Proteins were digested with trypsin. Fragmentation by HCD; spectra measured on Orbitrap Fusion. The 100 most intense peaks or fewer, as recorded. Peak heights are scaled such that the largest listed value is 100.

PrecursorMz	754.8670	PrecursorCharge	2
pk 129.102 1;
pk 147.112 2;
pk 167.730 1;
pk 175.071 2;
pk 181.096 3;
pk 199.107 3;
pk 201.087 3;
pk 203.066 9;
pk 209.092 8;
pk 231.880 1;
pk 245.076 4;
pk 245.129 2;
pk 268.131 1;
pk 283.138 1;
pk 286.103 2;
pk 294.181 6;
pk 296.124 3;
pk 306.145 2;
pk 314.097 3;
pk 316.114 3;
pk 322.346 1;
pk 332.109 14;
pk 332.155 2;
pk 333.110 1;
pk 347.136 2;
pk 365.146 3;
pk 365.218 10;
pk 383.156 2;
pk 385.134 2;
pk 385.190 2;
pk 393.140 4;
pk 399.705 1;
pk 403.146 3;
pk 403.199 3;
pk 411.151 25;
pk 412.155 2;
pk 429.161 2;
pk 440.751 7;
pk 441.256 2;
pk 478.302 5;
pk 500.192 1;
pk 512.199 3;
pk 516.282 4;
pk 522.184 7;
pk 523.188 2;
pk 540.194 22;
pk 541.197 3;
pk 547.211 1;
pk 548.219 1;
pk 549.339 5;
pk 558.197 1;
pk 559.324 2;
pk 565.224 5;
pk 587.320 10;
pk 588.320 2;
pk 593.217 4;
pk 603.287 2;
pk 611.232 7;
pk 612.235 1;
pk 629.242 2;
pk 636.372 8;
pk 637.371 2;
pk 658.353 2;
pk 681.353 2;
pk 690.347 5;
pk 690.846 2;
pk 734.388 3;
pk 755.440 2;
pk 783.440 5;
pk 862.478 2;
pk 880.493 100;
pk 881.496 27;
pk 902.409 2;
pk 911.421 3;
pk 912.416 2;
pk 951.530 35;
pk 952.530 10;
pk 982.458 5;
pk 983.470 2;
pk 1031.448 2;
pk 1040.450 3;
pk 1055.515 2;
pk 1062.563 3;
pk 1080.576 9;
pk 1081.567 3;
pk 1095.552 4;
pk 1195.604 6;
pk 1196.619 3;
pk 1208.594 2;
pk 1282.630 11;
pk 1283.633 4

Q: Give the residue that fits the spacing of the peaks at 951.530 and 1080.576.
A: A difference of 129.046 is observed; it matches glutamate (E), residue mass 129.043.

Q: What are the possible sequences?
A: EPSDEAPFSALAFK
Conf.: 99%

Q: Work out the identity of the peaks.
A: 129.102: y1-H2O | 147.112: y1 | 175.071: internal-SD-CO | 199.107: a2 | 201.087: internal-EA | 203.066: internal-SD | 209.092: b2-H2O | 245.076: internal-DE | 245.129: internal-PF | 294.181: y2 | 296.124: b3-H2O | 306.145: internal-FSA | 314.097: internal-SDE-H2O | 316.114: internal-DEA | 332.109: internal-SDE | 333.110: internal-SDE iso1 | 365.218: y3 | 403.146: internal-SDEA | 403.199: internal-APFS | 411.151: b4-H2O | 412.155: b4-H2O iso1 | 429.161: b4 | 440.751: y8++ | 441.256: y8++ iso1 | 478.302: y4 | 516.282: internal-PFSAL | 540.194: b5-H2O | 541.197: b5-H2O iso1 | 549.339: y5 | 558.197: b5 | 587.320: internal-PFSALA | 588.320: internal-PFSALA iso1 | 611.232: b6-H2O | 612.235: b6-H2O iso1 | 629.242: b6 | 636.372: y6 | 637.371: y6 iso1 | 690.347: y13++ | 690.846: y13++ iso1 | 783.440: y7 | 862.478: y8-H2O | 880.493: y8 | 881.496: y8 iso1 | 951.530: y9 | 952.530: y9 iso1 | 1062.563: y10-H2O | 1080.576: y10 | 1195.604: y11 | 1282.630: y12 | 1283.633: y12 iso1